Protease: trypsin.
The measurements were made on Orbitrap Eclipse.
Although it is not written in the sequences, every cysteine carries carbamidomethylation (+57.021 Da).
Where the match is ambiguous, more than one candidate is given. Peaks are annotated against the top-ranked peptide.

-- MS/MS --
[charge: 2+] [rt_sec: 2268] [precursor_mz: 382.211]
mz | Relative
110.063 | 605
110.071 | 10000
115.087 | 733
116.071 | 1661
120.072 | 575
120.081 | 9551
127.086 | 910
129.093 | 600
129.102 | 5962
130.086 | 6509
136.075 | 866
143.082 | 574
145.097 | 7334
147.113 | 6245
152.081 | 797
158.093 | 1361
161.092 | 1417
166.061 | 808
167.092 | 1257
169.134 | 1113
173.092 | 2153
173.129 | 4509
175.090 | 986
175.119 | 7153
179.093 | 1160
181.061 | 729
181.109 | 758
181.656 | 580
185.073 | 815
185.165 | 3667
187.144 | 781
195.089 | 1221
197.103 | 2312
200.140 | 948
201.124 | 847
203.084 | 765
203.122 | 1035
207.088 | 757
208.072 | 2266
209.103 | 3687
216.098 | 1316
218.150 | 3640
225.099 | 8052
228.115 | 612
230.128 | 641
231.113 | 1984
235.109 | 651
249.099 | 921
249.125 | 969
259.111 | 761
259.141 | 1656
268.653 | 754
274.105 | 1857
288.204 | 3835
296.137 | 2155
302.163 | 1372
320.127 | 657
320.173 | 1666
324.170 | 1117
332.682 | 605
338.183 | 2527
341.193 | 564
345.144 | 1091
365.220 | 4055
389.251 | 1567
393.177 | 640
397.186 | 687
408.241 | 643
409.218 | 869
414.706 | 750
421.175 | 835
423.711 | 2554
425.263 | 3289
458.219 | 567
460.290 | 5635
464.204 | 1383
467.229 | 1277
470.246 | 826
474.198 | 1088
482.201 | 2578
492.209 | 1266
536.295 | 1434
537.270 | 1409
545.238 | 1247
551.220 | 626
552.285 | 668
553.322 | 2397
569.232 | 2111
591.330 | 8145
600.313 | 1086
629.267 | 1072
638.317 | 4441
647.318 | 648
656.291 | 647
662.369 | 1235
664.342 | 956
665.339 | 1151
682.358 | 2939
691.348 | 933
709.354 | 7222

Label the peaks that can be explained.
y1 +R (175.119); y3 +LT (389.251); y4 +A (460.290); y5 +M (591.330); y6 +A (662.369); b2 +TA (173.092); y1-NH3 (158.093); y2-NH3 (259.141); b5-H2O (470.246); a2 (145.097)

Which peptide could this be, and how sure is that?
TAMALTR
Assignment confidence: 98%

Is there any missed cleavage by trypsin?
No missed sites.

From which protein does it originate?
ESX-5 secretion system ATPase EccB5 (eccB5, P9WNQ9), residues 33 to 39.

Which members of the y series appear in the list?
y1, y3, y4, y5 and y6.

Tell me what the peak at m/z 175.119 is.
m/z 175.119 is labelled y1, which refers to the last residue (R), charge 1+.